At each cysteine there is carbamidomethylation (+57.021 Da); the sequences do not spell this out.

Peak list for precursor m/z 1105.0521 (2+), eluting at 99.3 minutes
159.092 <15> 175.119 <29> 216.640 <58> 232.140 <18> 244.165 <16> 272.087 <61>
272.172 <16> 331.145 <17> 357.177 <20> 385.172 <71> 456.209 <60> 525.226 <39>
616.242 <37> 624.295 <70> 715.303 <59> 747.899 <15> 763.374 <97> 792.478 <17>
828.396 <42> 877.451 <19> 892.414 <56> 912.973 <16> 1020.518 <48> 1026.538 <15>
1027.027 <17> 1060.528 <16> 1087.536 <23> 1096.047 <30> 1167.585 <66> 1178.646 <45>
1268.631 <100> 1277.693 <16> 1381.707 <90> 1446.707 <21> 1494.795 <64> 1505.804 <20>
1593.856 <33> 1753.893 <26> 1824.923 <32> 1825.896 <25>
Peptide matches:
1) [Acetyl]-DNIACVILTFKEPFGTEGR - fairly high
Precursor error: +0.5 ppm
Measured neutral mass: 2208.090 Da
Peak labels:
175.12 y1
232.14 y2
763.37 y7
892.41 y8
1020.52 y9
1167.59 y10
1268.63 y11
1381.71 y12
1494.80 y13
747.90 y13^2
1593.86 y14
1753.89 y15
877.45 y15^2
1824.92 y16
912.97 y16^2
1026.54 y18^2
272.09 b2
385.17 b3
456.21 b4
616.24 b5
715.30 b6
828.40 b7
1446.71 b12
357.18 a3
1096.05 prec-18^2
331.15 int ACV

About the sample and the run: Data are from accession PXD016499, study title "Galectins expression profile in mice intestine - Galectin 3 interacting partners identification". The sample analysed here came from Mus musculus. Sample details: strain: C57BL/6; material: jejunum enterocytes. Proteins were subjected to digestion with trypsin. Fragmentation was carried out by HCD.